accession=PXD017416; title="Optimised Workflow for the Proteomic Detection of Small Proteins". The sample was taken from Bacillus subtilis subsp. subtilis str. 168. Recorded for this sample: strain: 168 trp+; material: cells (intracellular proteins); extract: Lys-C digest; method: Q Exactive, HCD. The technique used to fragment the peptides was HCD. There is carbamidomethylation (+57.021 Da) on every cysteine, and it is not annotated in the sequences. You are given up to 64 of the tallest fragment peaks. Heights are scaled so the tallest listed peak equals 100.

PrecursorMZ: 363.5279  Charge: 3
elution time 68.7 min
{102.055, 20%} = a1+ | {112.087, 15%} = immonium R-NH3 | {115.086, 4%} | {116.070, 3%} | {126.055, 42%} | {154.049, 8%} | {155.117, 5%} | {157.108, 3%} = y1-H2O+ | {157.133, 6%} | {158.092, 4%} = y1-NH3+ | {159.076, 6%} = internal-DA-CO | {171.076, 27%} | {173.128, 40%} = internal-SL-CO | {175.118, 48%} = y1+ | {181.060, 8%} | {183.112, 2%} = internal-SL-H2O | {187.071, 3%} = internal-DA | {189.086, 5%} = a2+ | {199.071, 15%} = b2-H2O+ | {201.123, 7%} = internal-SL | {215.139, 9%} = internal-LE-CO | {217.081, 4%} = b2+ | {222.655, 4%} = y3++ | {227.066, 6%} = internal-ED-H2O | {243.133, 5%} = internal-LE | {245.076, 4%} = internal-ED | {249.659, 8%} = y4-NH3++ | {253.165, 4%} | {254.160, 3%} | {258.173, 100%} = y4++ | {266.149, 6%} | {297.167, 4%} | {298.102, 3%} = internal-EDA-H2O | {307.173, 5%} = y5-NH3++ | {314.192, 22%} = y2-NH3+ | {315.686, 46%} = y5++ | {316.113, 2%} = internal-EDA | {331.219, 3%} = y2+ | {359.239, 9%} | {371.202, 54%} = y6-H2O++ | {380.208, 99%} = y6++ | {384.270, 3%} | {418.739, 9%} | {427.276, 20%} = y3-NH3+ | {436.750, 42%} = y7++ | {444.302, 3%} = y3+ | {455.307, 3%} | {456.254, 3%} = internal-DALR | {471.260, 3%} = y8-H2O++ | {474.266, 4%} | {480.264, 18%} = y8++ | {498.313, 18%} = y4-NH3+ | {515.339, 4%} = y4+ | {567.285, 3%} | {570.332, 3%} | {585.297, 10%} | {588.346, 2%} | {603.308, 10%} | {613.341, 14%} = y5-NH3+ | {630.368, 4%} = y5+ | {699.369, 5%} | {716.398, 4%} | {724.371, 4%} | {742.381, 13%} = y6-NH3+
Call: ESLEDALRR, almost certain, 99%
Modified residues: none
Theoretical neutral mass: 1087.5622 Da
Precursor mass error: -0.3 ppm
Explained intensity: 78%
Bonds covered: 8 of 8
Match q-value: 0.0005
From protein: Small ribosomal subunit protein bS21 (rpsU, P21478)